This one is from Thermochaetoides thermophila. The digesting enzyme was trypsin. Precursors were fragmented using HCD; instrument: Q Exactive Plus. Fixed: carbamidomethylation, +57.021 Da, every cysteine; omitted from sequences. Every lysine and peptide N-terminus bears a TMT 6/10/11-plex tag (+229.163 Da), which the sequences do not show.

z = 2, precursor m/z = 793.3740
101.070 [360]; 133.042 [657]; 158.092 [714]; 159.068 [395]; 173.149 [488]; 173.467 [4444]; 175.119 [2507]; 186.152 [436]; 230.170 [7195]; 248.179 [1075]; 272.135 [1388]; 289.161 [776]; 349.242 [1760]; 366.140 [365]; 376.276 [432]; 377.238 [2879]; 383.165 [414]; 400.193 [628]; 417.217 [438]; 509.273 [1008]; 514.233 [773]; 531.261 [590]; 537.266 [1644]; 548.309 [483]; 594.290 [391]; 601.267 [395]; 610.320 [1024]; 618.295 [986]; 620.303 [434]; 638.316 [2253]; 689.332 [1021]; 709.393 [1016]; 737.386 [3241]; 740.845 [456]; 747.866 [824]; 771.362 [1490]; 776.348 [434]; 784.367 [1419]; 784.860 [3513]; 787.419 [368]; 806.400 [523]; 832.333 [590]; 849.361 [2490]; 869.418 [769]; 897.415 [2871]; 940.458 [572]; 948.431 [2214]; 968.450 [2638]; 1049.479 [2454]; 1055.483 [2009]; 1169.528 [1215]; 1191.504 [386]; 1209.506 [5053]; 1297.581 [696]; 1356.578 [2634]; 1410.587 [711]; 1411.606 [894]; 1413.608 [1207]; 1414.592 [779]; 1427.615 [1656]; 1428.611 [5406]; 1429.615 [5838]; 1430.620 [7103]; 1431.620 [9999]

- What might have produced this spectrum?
  #1 FCTVCASNQNR - 0.99

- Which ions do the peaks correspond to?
  y1 (175.119), y2 (289.161), y3 (417.217), y4 (531.261), y5 (618.295), y6 (689.332), y7 (849.361), y8 (948.431), y9 (1049.479), y10 (1209.506), b1 (377.238), b2 (537.266), b3 (638.316), b4 (737.386), b5 (897.415), b6 (968.450), b7 (1055.483), b8 (1169.528), b9 (1297.581), y1-NH3 (158.092), y2-NH3 (272.135), y3-NH3 (400.193), y4-NH3 (514.233), y5-NH3 (601.267), y7-NH3 (832.333), y10-H2O (1191.504), b3-H2O (620.303), a1 (349.242), a2 (509.273), a3 (610.320), a4 (709.393), a5 (869.418), a6 (940.458), precursor-H2O++ (784.367), precursor-NH3++ (784.860), imm. Q (101.070), imm. C(cam) (133.042), cleaved tag (230.170)

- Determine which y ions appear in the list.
  y1, y2, y3, y4, y5, y6, y7, y8, y9 and y10.

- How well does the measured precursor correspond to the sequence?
  With a calculated m/z of 793.3743, the error comes to -0.3 ppm.